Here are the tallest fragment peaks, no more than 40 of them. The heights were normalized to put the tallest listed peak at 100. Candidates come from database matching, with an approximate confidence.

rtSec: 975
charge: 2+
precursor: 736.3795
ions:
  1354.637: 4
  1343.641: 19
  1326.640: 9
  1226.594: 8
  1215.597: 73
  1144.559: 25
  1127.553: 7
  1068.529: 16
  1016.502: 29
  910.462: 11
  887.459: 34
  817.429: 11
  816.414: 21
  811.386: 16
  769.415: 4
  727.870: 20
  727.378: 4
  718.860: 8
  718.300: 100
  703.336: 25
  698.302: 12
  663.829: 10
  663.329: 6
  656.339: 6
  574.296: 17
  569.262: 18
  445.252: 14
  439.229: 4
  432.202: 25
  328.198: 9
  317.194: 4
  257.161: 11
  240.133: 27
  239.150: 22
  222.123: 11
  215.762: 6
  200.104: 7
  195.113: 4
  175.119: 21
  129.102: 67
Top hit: KQAQEAIEEQAAR
Chance of being right: 99%
Formula: C60H102N20O23
Matched intensity: 58%
Cleavages seen: 12 of 12
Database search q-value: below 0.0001
Peak annotations:
* 175.119 = y1
* 200.104 = int QA
* 239.150 = b2-H2O
* 240.133 = b2-NH3
* 257.161 = b2
* 317.194 = y3
* 328.198 = b3
* 439.229 = b4-NH3
* 445.252 = y4
* 574.296 = y5
* 656.339 = b6
* 663.329 = y12-H2O(2+)
* 663.829 = y12-H2O(2+)+i
* 703.336 = y6
* 727.378 = parent-H2O(2+)
* 727.870 = parent-NH3(2+)
* 769.415 = b7
* 816.414 = y7
* 887.459 = y8
* 1016.502 = y9
* 1144.559 = y10
* 1215.597 = y11
* 1226.594 = b11
* 1326.640 = y12-NH3
* 1343.641 = y12

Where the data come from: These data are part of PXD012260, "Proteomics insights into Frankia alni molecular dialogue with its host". The sample is from Frankia alni ACN14a. Sample details: strain: ACN14a. Proteins were subjected to digestion with trypsin. Mass spectrometer: Q Exactive.